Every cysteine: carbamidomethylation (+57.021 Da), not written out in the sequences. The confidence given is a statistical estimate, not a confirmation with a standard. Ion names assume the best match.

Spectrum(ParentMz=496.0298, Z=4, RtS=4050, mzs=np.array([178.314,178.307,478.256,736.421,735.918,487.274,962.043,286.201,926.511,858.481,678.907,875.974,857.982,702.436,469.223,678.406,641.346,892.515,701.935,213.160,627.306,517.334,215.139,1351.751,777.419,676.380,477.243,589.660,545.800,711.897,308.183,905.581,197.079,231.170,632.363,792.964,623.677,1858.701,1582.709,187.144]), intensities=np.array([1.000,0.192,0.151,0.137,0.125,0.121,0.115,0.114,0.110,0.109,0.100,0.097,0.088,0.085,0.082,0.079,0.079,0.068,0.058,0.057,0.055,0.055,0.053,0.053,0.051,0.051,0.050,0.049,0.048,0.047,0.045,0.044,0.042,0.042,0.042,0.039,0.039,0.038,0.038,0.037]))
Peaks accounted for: 589.660 is y15^3+, 627.306 is z5, 545.800 is z9^2+, 875.974 is z15^2+, 215.139 is b2, 517.334 is c5, 632.363 is c6, 892.515 is c8, 678.406 is c12^2+, 735.918 is c13^2+, 857.982 is c15^2+, 926.511 is c16^2+, 1351.751 is z11+H, 187.144 is a2, 678.907 is c12^2+ iso1, 736.421 is c13^2+ iso1, 858.481 is c15^2+ iso1
Peptide call: LTTLADLFRPPIDLMHK - 99%
Molecular formula: C91H149N23O24S
Calculated mass: 1980.0867 Da
Protein: UBX domain-containing protein 7 (UBXN7, O94888)
Protein positions: 135-151
Protein's organism: Homo sapiens
Observed mass: 1980.090 Da
Order not shown by the fragments: L1-T2, T3-A5, L7-F8, R9-I12, L14-M15

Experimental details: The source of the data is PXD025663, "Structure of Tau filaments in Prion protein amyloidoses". Species: Homo sapiens. Experimental condition: material: frontal cortex; clinical group: Alzheimer disease; extract: sarkosyl-insoluble Tau fraction. The peptides come from proteins digested with trypsin. The instrument in this experiment was Orbitrap Fusion Lumos; ions were fragmented by EThcD.